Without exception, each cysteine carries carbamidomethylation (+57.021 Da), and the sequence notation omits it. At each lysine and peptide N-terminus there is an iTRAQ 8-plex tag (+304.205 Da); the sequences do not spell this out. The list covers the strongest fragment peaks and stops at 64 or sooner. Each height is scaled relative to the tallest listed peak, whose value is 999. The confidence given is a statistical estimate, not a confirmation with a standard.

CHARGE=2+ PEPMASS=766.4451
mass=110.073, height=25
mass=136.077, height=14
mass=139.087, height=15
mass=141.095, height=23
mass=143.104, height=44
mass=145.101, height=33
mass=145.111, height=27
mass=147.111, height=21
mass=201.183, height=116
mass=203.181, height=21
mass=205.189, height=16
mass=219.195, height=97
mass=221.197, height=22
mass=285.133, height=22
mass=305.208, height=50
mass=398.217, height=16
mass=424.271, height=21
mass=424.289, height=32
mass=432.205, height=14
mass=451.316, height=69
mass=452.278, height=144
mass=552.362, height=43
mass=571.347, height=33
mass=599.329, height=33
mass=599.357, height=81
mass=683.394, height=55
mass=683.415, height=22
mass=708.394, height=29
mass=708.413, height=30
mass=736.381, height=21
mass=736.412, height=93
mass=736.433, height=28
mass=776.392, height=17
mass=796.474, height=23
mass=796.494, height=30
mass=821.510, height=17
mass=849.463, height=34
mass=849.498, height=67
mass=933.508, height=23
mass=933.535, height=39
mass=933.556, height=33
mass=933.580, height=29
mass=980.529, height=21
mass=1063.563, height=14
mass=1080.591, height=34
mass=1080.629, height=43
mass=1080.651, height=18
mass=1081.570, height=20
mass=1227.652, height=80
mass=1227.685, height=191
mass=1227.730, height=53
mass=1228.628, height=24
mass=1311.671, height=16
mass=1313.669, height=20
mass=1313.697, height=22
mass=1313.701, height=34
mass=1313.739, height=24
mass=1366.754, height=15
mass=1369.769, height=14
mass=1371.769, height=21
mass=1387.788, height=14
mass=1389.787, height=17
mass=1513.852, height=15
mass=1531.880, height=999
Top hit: FFHLMTK - 99%
Mods: only the fixed ones; Mass error: -5.6 ppm; Share of listed intensity explained: 24%; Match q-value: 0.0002; Observed mass: 1530.876 Da; Residues whose order the peaks leave open: none
Assignments: {"110.07": "immonium H", "424.29": "a1", "451.32": "y1", "452.28": "b1", "552.36": "y2", "571.35": "a2", "599.36": "b2", "683.42": "y3", "708.41": "a3", "736.41": "b3", "796.49": "y4", "849.50": "b4", "933.56": "y5", "980.53": "b5", "1063.56": "b6-H2O", "1080.63": "y6", "1081.57": "b6"}

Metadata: Sample source (organism): Arachis hypogaea. Sample conditions: run type: fraction series; material: shell; extract: high-pH reversed-phase peptide fraction; itraq channels: mixed treatment conditions. Protein digestion was performed with trypsin. Tandem mass spectra were obtained on TripleTOF 5600.